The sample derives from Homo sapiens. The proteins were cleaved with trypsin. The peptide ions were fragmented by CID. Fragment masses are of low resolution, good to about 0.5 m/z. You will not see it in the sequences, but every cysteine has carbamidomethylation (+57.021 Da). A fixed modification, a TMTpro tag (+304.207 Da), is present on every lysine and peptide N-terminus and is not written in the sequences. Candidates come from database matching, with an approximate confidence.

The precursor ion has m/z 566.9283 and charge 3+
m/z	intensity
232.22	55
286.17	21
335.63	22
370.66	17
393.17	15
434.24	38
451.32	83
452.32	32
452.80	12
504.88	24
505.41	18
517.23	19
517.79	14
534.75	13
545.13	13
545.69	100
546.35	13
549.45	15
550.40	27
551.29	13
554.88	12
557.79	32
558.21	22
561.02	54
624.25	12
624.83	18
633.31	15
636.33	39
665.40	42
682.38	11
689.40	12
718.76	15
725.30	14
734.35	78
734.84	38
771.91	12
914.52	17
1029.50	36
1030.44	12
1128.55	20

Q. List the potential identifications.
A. AEMYDDVHSDGR
Estimated confidence: high
Lower-ranked matches: none in contention

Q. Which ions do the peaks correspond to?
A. 232.22 (y2) | 286.17 (y5^2) | 335.63 (y6^2) | 393.17 (y7^2 or y10-18^3) | 434.24 (y4) | 505.41 (b2) | 561.02 (prec-18^3) | 624.25 (b8-18^2) | 633.31 (b8^2) | 636.33 (b3) | 725.30 (b10-18^2) | 734.35 (b10^2) | 914.52 (b5) | 1029.50 (b6) | 1030.44 (b6 iso1) | 1128.55 (b7)